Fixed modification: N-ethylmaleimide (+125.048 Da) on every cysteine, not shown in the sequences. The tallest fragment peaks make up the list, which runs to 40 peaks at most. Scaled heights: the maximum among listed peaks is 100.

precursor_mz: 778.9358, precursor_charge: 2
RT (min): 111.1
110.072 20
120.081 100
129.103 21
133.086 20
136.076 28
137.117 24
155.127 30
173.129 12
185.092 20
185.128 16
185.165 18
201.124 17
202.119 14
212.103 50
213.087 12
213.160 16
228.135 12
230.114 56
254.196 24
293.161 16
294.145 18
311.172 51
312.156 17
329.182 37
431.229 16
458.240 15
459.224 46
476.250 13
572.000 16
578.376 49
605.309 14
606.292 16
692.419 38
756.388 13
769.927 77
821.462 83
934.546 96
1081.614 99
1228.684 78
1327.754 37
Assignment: QTVFFIENPQVVK[Label:13C(6)15N(2)]
Match confidence: 99%
Not ruled out: none in contention
Precursor mass error: +5.2 ppm
Bond coverage: 9 of 12
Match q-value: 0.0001
Source protein: type I protein arginine methyltransferase (Art3, Q9VFB3)
Species: Drosophila melanogaster
Observed mass: 1555.857 Da
Residues the ladder does not order: Q1-T2, P9-V11
Labelled peaks: [(120.081, "immonium F"), (1081.614, "y9"), (934.546, "y8"), (821.462, "y7"), (1228.684, "y10"), (769.927, "prec-18^2"), (230.114, "b2"), (311.172, "b3-18"), (212.103, "b2-18"), (578.376, "y5"), (459.224, "b4-17"), (692.419, "y6"), (1327.754, "y11"), (329.182, "b3"), (155.127, "y1"), (137.117, "y1-18"), (254.196, "y2"), (312.156, "b3-17"), (201.124, "internal TV"), (606.292, "b5-17"), (458.240, "b4-18"), (605.309, "b5-18"), (202.119, "a2"), (476.250, "b4"), (173.129, "internal TV-28"), (228.135, "internal QV"), (213.087, "b2-17")]

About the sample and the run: The sample was obtained from Drosophila melanogaster. Sample details: strain: S2R+; material: cells; silac mix: Hakai knockdown (heavy) vs lacZ control knockdown (light), forward. The peptides come from proteins digested with trypsin. Instrument: Q Exactive Plus, HCD.